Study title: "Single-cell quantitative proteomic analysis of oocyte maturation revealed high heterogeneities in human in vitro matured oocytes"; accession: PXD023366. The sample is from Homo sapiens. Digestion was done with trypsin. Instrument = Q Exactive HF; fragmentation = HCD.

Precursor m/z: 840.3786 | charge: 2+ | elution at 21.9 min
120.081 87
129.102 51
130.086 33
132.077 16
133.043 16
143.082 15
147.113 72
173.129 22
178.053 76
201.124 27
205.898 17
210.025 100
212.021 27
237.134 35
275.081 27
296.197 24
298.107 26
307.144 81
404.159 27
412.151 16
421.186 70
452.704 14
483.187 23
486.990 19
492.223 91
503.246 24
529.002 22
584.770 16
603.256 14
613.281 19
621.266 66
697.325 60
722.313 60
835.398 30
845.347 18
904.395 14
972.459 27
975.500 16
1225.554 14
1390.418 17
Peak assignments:
129.102: y1-H2O
130.086: y1-NH3
133.043: C(cam) immonium
147.113: y1
173.129: a2
201.124: b2
275.081: internal NC[Carbamidomethyl]
296.197: b3-H2O
307.144: y2
404.159: y3-NH3
421.186: y3
492.223: y4
603.256: y5-H2O
621.266: y5
722.313: y6
835.398: y7
845.347: b7
972.459: y8
Rank 1: LSLENC[Trioxidation]HLTEANC[Carbamidomethyl]K
Estimated confidence: 85%
Lower-ranked matches: other (15%)
Mods: trioxidation on C6 and carbamidomethylation on C13 | Chemical formula: C66H110N20O27S2 | Calculated mass: 1678.7291 Da | Matched intensity: 53% | Bond coverage: 9 of 13 | Source protein: NACHT, LRR and PYD domains-containing protein 2 (NLRP2, Q9NX02) | Observed mass: 1678.743 Da | Residues whose order the peaks leave open: L1-S2, L3-C6